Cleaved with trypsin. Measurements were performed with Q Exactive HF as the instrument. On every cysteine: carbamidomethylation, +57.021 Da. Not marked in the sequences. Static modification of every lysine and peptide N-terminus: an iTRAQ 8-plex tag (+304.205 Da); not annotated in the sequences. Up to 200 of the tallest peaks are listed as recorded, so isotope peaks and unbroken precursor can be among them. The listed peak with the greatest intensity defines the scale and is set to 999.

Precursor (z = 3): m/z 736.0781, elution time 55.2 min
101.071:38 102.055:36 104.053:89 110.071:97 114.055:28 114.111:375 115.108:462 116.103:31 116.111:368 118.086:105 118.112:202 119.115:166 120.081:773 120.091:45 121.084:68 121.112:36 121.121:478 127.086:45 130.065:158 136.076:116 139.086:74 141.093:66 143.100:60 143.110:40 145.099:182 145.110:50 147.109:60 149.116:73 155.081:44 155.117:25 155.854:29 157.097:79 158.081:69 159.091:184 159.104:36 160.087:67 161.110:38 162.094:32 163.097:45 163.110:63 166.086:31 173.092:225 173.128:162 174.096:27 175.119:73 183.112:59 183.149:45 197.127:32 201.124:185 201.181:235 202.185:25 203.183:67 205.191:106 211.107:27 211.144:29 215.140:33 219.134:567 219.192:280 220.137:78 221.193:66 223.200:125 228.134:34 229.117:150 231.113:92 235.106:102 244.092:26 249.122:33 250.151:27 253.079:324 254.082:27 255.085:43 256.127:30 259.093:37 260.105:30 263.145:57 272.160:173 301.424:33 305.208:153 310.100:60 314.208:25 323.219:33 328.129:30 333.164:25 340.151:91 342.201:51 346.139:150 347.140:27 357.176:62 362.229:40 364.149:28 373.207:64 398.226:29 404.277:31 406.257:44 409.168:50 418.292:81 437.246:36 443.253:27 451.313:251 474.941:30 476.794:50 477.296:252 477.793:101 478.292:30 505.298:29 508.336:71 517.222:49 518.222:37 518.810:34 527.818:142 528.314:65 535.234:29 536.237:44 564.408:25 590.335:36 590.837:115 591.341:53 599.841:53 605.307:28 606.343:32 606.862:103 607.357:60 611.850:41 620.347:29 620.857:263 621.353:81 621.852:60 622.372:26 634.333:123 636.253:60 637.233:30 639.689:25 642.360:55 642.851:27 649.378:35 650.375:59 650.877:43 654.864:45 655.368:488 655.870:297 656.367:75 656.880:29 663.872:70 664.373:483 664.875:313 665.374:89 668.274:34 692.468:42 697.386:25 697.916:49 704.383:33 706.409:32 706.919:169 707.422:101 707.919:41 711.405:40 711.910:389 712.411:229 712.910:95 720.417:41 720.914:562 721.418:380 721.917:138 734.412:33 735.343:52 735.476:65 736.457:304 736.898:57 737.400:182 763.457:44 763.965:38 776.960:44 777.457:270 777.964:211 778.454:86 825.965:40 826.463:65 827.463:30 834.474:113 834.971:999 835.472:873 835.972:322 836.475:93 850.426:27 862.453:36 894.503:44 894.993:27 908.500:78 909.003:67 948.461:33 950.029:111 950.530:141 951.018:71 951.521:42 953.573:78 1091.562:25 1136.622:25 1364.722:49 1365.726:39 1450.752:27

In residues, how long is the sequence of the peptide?
14 amino acid residues.

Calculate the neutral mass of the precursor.
2205.212 Da, obtained as 3 × (m/z − 1.00728).

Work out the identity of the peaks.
{"114.11": "tag reporter", "115.11": "tag reporter", "116.10": "tag reporter", "116.11": "tag reporter", "118.11": "tag reporter", "119.12": "tag reporter", "121.11": "tag reporter", "121.12": "tag reporter", "155.08": "int TA-H2O", "159.09": "imm. W", "173.09": "int TA", "174.10": "int TA M+1", "201.12": "y(2)-H2O", "219.13": "y(2)", "220.14": "y(2) M+1", "229.12": "int ID", "231.11": "int FT-H2O", "249.12": "int FT", "272.16": "y(3)-H2O", "305.21": "cleaved tag", "314.21": "int SLI", "342.20": "int LID", "346.14": "int DFT-H2O", "347.14": "int DFT-H2O M+1", "364.15": "int DFT", "373.21": "y(4)-H2O", "406.26": "b(1)", "477.30": "b(3)++", "477.79": "b(3)++ M+1", "478.29": "b(3)++ M+2", "518.81": "b(4)-H2O++", "527.82": "b(4)++", "611.85": "b(5)-H2O++", "620.86": "b(5)++", "621.35": "b(5)++ M+1", "621.85": "b(5)++ M+2", "649.38": "int KDT", "655.37": "b(6)-H2O++", "655.87": "b(6)-H2O++ M+1", "656.37": "b(6)-H2O++ M+2", "664.37": "b(6)++", "664.88": "b(6)++ M+1", "665.37": "b(6)++ M+2", "711.91": "b(7)-H2O++", "712.41": "b(7)-H2O++ M+1", "712.91": "b(7)-H2O++ M+2", "720.91": "b(7)++", "721.42": "b(7)++ M+1", "721.92": "b(7)++ M+2", "777.46": "b(8)++", "777.96": "b(8)++ M+1", "825.97": "b(9)-H2O++", "826.46": "b(9)-NH3++", "834.97": "b(9)++", "835.47": "b(9)++ M+1", "835.97": "b(9)++ M+2", "836.48": "b(9)++ M+3", "908.50": "b(10)++", "909.00": "b(10)++ M+1", "950.03": "b(11)-H2O++", "950.53": "b(11)-H2O++ M+1", "953.57": "b(3)"}

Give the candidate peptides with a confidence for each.
#1 TKDTWSLIDFTATV - very high